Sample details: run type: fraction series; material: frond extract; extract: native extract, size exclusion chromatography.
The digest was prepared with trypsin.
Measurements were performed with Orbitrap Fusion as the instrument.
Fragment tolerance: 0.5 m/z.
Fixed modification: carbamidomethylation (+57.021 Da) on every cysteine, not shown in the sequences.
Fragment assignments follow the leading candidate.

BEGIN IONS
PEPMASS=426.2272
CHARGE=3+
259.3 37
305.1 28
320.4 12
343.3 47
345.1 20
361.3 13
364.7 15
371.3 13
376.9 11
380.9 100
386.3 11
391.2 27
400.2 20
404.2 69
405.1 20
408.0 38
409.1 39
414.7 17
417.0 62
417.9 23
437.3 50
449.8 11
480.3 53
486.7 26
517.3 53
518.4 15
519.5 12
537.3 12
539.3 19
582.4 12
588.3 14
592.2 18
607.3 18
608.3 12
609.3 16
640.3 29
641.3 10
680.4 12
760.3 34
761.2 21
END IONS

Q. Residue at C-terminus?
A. Lysine (K)

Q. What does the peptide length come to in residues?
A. It has 12 residues.

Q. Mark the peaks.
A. 259.3 [y5++] | 305.1 [y3+] | 343.3 [y7++] | 345.1 [b6++] | 380.9 [b7++] | 404.2 [y4+] | 405.1 [y4+ iso1] | 437.3 [b8++] | 486.7 [b9++] | 517.3 [y5+] | 518.4 [y5+ iso1] | 537.3 [b10++] | 588.3 [y6+] | 592.2 [b5+] | 760.3 [b7+] | 761.2 [b7+ iso1]

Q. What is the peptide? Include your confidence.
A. FHGYSPAIVTGK
Confidence: high, 99%

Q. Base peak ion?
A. The signal at m/z 380.9 is annotated b7++: the first 7 residues (FHGYSPA), charge 2+.

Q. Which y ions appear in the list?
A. y3, y4, y5, y6 and y7.

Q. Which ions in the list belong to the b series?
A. b5, b6, b7, b8, b9 and b10.